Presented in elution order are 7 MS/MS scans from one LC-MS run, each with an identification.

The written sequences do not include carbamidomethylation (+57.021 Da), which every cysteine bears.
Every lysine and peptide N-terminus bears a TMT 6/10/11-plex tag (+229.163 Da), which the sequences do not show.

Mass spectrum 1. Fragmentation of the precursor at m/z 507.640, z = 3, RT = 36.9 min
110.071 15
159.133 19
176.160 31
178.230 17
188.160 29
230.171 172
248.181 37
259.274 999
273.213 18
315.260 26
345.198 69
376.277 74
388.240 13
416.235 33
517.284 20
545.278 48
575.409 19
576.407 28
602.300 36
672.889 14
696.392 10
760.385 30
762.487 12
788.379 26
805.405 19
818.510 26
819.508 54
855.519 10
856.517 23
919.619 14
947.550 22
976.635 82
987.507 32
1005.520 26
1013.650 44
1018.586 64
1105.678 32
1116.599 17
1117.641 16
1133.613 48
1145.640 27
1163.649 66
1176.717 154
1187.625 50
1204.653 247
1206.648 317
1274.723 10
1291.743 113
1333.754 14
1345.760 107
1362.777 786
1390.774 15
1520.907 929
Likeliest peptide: DAEGWKK [fairly high]
PTMs: only the fixed ones | Protein's organism: Bacillus subtilis | Measured neutral mass: 1519.898 Da
Peak annotations:
1520.907  precursor+
230.171  whole tag
1176.717  y6+
976.635  y4+
376.277  y1+
345.198  b1+
545.278  b3+
602.300  b4+
416.235  b2+
1105.678  y5+
760.385  a5+
1145.640  b6+
788.379  b5+
517.284  a3+
1117.641  a6+
919.619  y3+
388.240  a2+

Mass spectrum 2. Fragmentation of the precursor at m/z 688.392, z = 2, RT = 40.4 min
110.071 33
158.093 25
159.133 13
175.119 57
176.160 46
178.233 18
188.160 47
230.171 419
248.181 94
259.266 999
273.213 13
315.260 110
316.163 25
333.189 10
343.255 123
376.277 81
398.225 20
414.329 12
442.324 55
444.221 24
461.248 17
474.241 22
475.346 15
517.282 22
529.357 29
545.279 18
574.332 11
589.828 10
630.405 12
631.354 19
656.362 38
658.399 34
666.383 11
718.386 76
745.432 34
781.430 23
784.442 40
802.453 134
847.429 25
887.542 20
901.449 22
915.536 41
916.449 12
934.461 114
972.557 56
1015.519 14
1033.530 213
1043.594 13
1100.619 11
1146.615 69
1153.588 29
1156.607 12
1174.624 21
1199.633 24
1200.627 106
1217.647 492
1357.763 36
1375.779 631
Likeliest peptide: IVSESGIGAGTR [high]
PTMs: only the fixed ones | Protein's organism: Bacillus subtilis | Measured neutral mass: 1374.769 Da
Peak annotations:
1375.779  precursor+
230.171  whole tag
1033.530  y11+
802.453  b6+
343.255  b1+
934.461  y10+
315.260  a1+
718.386  y8+
175.119  y1+
972.557  b8+
442.324  b2+
915.536  b7+
784.442  b6-H2O+
658.399  b4+
745.432  b5+
529.357  b3+
316.163  y3-NH3+
847.429  y9+
158.093  y1-NH3+
444.221  y5-NH3+
887.542  a7+
631.354  y7+
461.248  y5+
1015.519  y11-H2O+
1043.594  b9+
630.405  a4+
414.329  a2+
916.449  y10-H2O+
574.332  y6+
1100.619  b10+
333.189  y3+

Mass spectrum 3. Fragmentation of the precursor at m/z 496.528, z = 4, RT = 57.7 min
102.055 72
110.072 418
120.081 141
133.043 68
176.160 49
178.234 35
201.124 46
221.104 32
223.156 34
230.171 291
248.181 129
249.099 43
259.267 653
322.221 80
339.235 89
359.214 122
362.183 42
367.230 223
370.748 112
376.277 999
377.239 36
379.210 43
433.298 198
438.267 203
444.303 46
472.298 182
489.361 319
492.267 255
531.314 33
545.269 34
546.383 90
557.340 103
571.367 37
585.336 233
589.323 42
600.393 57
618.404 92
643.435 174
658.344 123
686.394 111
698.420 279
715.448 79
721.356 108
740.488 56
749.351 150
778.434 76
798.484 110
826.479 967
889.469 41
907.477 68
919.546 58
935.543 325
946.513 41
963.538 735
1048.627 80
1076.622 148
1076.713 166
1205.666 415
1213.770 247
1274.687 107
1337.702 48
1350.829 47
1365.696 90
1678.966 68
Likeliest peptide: HAFLQHIECEIK [high]
PTMs: only the fixed ones | Protein's organism: Bacillus subtilis | Measured neutral mass: 1982.083 Da
Peak annotations:
376.277  y1+
826.479  b5+
963.538  b6+
110.072  imm H
1205.666  b8+
935.543  a6+
489.361  y2+
230.171  whole tag
698.420  b4+
585.336  b3+
367.230  b1+
438.267  b2+
1076.622  b7+
120.081  imm F
798.484  a5+
557.340  a3+
618.404  y3+
1365.696  b9+
339.235  a1+
1048.627  a7+
778.434  y4+
102.055  imm E
907.477  y5+
133.043  imm C(cam)
600.393  y3-H2O+
1337.702  a9+
379.210  internal-LQH
889.469  y5-H2O+
946.513  b6-NH3+

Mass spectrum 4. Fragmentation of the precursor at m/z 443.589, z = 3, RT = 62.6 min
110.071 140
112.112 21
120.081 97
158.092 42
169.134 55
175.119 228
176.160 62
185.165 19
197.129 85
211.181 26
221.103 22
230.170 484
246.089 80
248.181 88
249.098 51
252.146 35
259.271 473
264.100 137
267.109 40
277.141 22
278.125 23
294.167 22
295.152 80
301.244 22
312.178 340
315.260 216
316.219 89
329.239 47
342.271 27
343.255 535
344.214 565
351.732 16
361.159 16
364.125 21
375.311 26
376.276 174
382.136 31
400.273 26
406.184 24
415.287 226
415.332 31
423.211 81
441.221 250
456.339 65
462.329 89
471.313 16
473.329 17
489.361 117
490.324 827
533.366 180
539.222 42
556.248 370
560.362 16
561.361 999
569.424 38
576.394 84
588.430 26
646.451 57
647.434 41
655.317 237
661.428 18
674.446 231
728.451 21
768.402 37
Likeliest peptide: IFALVDEHR [high]
PTMs: only the fixed ones | Protein's organism: Bacillus subtilis | Measured neutral mass: 1327.745 Da
Peak annotations:
561.361  b3+
490.324  b2+
343.255  b1+
230.170  whole tag
556.248  y4+
312.178  y2+
441.221  y3+
655.317  y5+
674.446  b4+
175.119  y1+
315.260  a1+
533.366  a3+
110.071  imm H
120.081  imm F
462.329  a2+
423.211  y3-H2O+
295.152  y2-NH3+
646.451  a4+
249.098  internal-EH-H2O
539.222  y4-NH3+
158.092  y1-NH3+
267.109  internal-EH
768.402  y6+
382.136  internal-DEH
294.167  y2-H2O+
364.125  internal-DEH-H2O

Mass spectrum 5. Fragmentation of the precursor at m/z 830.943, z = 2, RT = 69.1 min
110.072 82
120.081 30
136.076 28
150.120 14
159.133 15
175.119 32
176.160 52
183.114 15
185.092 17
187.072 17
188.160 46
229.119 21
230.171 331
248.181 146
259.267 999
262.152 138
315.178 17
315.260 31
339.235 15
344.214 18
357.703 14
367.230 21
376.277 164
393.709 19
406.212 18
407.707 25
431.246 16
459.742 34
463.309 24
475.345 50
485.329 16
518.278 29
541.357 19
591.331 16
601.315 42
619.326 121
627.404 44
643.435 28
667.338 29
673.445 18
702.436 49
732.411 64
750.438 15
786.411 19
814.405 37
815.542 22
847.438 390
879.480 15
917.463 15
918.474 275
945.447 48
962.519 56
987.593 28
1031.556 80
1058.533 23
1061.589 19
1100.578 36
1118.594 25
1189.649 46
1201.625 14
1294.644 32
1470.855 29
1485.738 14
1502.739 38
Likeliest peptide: HGENFMILLDSR [fairly high]
PTMs: only the fixed ones | Protein's organism: Bacillus subtilis | Measured neutral mass: 1659.871 Da
Peak annotations:
230.171  whole tag
262.152  y2+
110.072  imm H
945.447  b6+
814.405  b5+
175.119  y1+
1294.644  y11+
120.081  imm F
667.338  b4+
1058.533  b7+
367.230  b1+
786.411  a5+
339.235  a1+
Probably mixed in: NSSTIDALSTM[Oxidation]VM[Oxidation]EGSMVK, charge 3, m/z 831.10; its peaks: y1+ 376.277, b2+ 431.246, y2+ 475.345, b3+ 518.278, b4+ 619.326, b5+ 732.411, y5+ 750.438, b6+ 847.438, y6+ 879.480, b7+ 918.474, b8+ 1031.556, b9+ 1118.594

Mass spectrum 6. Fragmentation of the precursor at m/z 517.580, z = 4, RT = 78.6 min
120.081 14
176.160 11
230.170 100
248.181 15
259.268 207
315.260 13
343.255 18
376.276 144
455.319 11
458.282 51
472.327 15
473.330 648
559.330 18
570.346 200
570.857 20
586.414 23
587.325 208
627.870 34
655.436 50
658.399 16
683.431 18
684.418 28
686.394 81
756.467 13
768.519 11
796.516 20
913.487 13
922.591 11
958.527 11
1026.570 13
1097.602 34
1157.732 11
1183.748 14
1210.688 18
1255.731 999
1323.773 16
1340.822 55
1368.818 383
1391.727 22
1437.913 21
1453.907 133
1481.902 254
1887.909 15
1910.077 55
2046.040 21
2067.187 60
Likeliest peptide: IDEVPKDILIPK [high]
PTMs: only the fixed ones | Protein's organism: Bacillus subtilis | Measured neutral mass: 2066.291 Da
Peak annotations:
1255.731  b7+
473.330  y2+
1368.818  b8+
1481.902  b9+
587.325  b3+
570.346  internal-PKD
376.276  y1+
1453.907  a9+
230.170  whole tag
686.394  b4+
1340.822  a8+
458.282  b2+
586.414  y3+
570.857  b6++
796.516  y10-H2O++
559.330  a3+
683.431  internal-EVPK
343.255  b1+
658.399  a4+
315.260  a1+
455.319  y2-H2O+

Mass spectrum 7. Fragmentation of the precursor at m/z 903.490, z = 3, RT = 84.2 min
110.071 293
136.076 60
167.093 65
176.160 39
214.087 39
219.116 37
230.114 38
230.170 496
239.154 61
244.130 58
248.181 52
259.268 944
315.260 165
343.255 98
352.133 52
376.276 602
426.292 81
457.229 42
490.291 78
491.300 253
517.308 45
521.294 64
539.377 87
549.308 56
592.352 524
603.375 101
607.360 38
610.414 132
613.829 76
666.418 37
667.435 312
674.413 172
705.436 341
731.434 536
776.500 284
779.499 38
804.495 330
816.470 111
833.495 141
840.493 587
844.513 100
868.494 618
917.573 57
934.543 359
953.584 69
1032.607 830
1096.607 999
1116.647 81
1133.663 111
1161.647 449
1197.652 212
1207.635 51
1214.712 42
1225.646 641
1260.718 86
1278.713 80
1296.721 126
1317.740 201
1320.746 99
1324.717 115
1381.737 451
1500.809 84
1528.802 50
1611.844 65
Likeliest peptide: IM[Oxidation]IAGHLDEVGFM[Oxidation]VTQITDK [high]
PTMs: oxidation on M2 and oxidation on M13 | Protein's organism: Bacillus subtilis | Measured neutral mass: 2707.448 Da
Peak annotations:
1096.607  b8+
1032.607  b8-CH4SO+
1225.646  b9+
868.494  b6+
376.276  y1+
840.493  a6+
731.434  b5+
592.352  y3+
230.170  whole tag
1381.737  b11+
1161.647  b9-CH4SO+
934.543  y6+
705.436  y4+
804.495  b6-CH4SO+
667.435  b5-CH4SO+
110.071  imm H
491.300  y2+
1197.652  a9+
1317.740  b11-CH4SO+
674.413  b4+
315.260  a1+
833.495  y5+
610.414  b4-CH4SO+
1296.721  a10+
1324.717  b10+
816.470  y5-NH3+
603.375  b3+
1320.746  y10-CH4SO+
343.255  b1+
539.377  b3-CH4SO+
1260.718  b10-CH4SO+
1500.809  a12+
426.292  b2-CH4SO+
1116.647  y8-CH4SO+
490.291  b2+
1611.844  b13-CH4SO+
352.133  internal-GFM[Oxidation]
1207.635  b9-H2O+
1528.802  b12+
517.308  y7++
457.229  internal-LDEV
230.114  internal-TQ

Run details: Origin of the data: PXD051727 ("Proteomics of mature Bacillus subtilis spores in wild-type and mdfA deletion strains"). Sample species: Bacillus subtilis PY79. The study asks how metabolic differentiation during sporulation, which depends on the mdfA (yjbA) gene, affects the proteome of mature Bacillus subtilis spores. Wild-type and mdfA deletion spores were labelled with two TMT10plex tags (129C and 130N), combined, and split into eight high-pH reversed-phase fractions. Protein cleavage by trypsin. MS instrument: Orbitrap Fusion.